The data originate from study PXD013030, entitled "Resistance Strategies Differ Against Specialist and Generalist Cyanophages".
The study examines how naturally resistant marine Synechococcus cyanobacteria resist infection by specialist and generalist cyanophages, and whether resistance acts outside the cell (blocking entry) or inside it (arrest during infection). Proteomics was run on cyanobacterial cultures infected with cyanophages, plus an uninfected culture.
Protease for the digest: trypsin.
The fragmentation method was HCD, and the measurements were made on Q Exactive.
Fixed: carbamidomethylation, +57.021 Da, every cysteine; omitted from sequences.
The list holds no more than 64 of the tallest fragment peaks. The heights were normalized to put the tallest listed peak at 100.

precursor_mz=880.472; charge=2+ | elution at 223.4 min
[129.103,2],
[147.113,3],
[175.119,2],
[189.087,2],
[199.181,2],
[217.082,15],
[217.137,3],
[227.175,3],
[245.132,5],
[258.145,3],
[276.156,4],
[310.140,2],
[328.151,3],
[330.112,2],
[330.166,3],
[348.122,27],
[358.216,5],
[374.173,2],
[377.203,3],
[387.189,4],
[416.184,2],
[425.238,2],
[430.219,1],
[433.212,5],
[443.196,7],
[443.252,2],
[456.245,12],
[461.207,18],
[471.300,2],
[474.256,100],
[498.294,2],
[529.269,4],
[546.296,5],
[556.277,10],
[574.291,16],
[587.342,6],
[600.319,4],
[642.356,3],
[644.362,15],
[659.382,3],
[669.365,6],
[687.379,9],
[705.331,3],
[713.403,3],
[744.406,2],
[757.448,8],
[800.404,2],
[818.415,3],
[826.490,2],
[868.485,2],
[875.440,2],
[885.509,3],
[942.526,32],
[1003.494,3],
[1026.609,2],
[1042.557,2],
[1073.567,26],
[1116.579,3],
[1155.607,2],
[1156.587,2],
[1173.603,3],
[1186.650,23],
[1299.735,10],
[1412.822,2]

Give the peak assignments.
147.113: y1 +K
276.156: y2 +E
377.203: y3 +T
474.256: y4 +P
587.342: y5 +I
644.362: y6 +G
757.448: y7 +L
885.509: y8 +Q
443.252: y8(2+)
942.526: y9 +G
1073.567: y10 +M
1186.650: y11 +L
1299.735: y12 +L
1412.822: y13 +L
217.082: b2 +SE
348.122: b3 +M
461.207: b4 +L
574.291: b5 +L
687.379: b6 +L
818.415: b7 +M
875.440: b8 +G
1003.494: b9 +Q
1116.579: b10 +L
1173.603: b11 +G
129.103: y1-H2O
258.145: y2-H2O
456.245: y4-H2O
868.485: y8-NH3
330.112: b3-H2O
443.196: b4-H2O
556.277: b5-H2O
669.365: b6-H2O
800.404: b7-H2O
189.087: a2
433.212: a4
546.296: a5
659.382: a6
199.181: int(LL-CO)
217.137: int(ML-CO)
227.175: int(LL)
245.132: int(ML)
310.140: int(PTE-H2O)
328.151: int(PTE)
358.216: int(MLL)
374.173: int(EML)
471.300: int(MLLL)

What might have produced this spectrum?
SEMLLLMGQLGIPTEK
Reliability: almost certain, 99%

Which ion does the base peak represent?
The ion y4 accounts for m/z 474.256: the last 4 residues (PTEK), charge 1+.